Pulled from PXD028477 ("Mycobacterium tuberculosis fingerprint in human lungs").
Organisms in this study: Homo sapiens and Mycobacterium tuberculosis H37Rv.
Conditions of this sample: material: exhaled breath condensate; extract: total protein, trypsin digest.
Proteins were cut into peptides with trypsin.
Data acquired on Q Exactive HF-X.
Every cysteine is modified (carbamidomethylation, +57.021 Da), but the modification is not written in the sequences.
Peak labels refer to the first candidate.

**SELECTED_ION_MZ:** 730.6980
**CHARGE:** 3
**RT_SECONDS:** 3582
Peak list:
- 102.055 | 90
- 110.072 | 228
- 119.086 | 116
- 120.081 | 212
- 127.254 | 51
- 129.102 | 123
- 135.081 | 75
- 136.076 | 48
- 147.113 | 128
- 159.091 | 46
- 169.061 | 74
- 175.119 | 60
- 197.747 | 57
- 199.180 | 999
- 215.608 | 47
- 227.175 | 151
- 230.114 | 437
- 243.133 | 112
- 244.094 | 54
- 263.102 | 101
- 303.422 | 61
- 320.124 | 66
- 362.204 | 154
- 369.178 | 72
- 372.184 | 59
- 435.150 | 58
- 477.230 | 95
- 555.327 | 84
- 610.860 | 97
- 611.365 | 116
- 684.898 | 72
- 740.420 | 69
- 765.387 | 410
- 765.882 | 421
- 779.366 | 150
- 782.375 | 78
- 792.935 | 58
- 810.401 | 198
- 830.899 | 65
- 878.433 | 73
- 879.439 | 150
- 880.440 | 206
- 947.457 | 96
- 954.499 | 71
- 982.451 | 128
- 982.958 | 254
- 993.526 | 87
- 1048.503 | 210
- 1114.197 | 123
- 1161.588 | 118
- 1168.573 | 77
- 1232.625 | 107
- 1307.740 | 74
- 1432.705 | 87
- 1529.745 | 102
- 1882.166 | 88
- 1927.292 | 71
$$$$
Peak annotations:
102.06: E immonium
110.07: H immonium
120.08: F immonium
129.10: y1-H2O+
136.08: Y immonium
147.11: y1+
199.18: a2+
227.18: b2+
230.11: y4-H2O++
263.10: internal-DF
320.12: internal-GDF
362.20: y3+
369.18: internal-PAEA
435.15: internal-GDFD
477.23: y4+
765.39: y14++
765.88: y14++ M+1
810.40: y7+
947.46: y8+
982.45: y18++
982.96: y18++ M+1
1048.50: y9+
1161.59: y10+
1232.63: y11+
1432.71: y13+
1529.75: y14+
Candidates, best first:
#1 LIGDFDPAEAITHGYIDSQK (99%)
Modified residues: none | Backbone bonds with an ion: 11 of 19 | Source protein: Proline-rich 28 kDa antigen (mtc28, P9WIM9) | Protein's organism: Mycobacterium tuberculosis | Measured neutral mass: 2189.072 Da | Residues the ladder does not order: G3-D6, A8-E9, G14-I16, S18-Q19